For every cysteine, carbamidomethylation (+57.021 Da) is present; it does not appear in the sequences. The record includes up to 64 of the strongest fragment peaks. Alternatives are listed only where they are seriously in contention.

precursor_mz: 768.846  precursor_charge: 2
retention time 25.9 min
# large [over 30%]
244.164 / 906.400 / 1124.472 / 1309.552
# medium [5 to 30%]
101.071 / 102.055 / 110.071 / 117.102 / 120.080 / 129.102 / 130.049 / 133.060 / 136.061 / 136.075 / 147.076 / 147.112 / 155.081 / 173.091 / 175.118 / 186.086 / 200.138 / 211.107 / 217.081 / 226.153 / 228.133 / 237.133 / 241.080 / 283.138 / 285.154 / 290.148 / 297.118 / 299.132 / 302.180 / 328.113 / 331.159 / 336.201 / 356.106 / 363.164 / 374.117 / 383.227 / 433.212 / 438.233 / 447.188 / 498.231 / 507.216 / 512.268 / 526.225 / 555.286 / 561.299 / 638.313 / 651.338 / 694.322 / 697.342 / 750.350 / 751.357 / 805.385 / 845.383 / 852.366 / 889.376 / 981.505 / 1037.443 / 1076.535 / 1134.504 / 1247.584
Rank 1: VQGQSMPDNFSGNR [high, 99%]
Mods: none
Monoisotopic mass: 1535.6787 Da
Matched intensity: 40%
Bond coverage: 8 of 13
From protein: Apoptosis inhibitor 5-like (LOC116306819, A0A6P8J5X7)
Location: 518-531
Residues whose order the peaks leave open: V1-Q2, P7-D8, N9-F10, S11-N13
Labelled peaks: 906.40 y8, 1309.55 y12, 1124.47 y10, 228.13 b2, 694.32 y6, 1037.44 y9, 211.11 b2-17, 101.07 immonium Q, 285.15 b3, 175.12 y1, 433.21 y4, 889.38 y8-17, 120.08 immonium F, 200.14 a2

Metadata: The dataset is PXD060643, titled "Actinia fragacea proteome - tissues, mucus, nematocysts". Organism(s): Actinia fragacea. Sample details: extract: SDT buffer protein extract, trypsin digest. The peptides come from proteins digested with trypsin. Measured on Q Exactive HF.